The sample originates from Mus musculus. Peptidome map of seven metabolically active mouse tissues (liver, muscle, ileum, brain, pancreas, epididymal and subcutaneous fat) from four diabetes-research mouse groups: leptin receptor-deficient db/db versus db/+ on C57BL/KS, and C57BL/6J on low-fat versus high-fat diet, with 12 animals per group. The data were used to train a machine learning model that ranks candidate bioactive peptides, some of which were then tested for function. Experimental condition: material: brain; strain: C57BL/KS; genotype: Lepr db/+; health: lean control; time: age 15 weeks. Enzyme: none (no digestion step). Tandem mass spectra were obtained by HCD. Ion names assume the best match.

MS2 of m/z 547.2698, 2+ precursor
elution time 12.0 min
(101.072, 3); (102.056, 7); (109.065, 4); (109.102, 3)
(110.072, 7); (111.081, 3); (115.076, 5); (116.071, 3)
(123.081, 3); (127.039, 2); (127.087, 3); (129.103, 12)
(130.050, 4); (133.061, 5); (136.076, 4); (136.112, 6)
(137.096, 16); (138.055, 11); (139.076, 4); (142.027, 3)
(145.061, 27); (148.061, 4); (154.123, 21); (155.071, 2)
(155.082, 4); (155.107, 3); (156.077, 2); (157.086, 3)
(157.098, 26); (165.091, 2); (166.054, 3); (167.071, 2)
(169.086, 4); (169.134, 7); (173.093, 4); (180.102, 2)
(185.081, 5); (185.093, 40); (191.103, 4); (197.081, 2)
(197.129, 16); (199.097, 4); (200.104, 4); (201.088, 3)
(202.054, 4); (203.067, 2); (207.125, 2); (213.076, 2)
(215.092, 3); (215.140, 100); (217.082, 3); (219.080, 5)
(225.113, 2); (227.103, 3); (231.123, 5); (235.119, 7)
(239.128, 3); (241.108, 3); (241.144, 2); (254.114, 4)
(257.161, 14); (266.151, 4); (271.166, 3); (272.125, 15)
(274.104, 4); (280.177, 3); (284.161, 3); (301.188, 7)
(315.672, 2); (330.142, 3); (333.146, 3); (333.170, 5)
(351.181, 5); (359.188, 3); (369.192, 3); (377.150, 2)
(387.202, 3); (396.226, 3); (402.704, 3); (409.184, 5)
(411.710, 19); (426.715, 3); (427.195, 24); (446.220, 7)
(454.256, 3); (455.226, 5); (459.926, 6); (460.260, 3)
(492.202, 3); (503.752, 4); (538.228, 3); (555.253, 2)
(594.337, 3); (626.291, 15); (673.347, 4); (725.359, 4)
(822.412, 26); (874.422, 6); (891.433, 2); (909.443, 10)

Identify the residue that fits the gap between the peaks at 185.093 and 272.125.
The gap is 87.032, which matches serine (S), residue mass 87.032.

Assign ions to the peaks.
- 185.093: b2
- 157.098: a2
- 822.412: y8
- 427.195: y4
- 411.710: y8++
- 272.125: b3
- 626.291: y6
- 909.443: y9
- 446.220: y9-H2O++
- 110.072: imm(H)
- 455.226: y9++
- 409.184: y4-H2O
- 266.151: internal SPV-H2O
- 725.359: y7
- 254.114: b3-H2O
- 503.752: y10++
- 101.072: imm(Q)
- 284.161: internal SPV
- 402.704: y8-H2O++
- 538.228: y5-NH3
- 330.142: y3
- 396.226: internal PVAQ
- 555.253: y5
- 891.433: y9-H2O

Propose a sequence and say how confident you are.
SPSPVAQPHSS [confident]

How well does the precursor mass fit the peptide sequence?
Taking 547.2673 as the calculated m/z, the error equals +4.6 ppm.

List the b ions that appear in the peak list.
b2 and b3.

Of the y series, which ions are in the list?
y3, y4, y5, y6, y7, y8, y9 and y10.

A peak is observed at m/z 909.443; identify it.
The ion y9 gives the peak at m/z 909.443; it corresponds to the last 9 residues (SPVAQPHSS), charge 1+.